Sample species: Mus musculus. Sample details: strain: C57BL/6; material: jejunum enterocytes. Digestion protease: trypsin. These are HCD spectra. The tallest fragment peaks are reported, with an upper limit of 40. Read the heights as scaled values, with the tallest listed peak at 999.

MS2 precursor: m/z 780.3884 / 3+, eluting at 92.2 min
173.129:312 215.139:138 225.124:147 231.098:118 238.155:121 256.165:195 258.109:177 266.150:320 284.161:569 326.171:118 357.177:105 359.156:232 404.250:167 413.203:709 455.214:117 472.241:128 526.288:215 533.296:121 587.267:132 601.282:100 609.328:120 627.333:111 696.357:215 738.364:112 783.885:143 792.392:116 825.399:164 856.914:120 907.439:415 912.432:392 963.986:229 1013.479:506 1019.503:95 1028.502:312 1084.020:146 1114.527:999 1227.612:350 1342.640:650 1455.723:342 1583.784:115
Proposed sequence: [Acetyl]-IQEITEQLDITTSEYEKEK
Probability: 85%
Modifications: acetylation on the N-terminus
Theoretical neutral mass: 2338.1428 Da
Error: +0.3 ppm
Share of listed intensity explained: 89%
Bonds covered: 15 of 18
Taxon: Mus musculus
Neutral mass: 2338.143 Da
Order not shown by the fragments: I1-Q2, K17-K19
Fragment annotation: 404.250 y3; 533.296 y4; 696.357 y5; 825.399 y6; 912.432 y7; 1013.479 y8; 1114.527 y9; 1227.612 y10; 1342.640 y11; 1455.723 y12; 1583.784 y13; 792.392 y13++; 856.914 y14++; 907.439 y15++; 963.986 y16++; 1028.502 y17++; 284.161 b2; 413.203 b3; 526.288 b4; 627.333 b5; 783.885 y13-NH3++; 1019.503 y17-H2O++; 1084.020 y18-NH3++; 266.150 b2-H2O; 609.328 b5-H2O; 738.364 b6-H2O; 256.165 a2; 215.139 internal IT; 231.098 internal TE; 258.109 internal QE; 357.177 internal QLD; 359.156 internal TEQ; 472.241 internal QEIT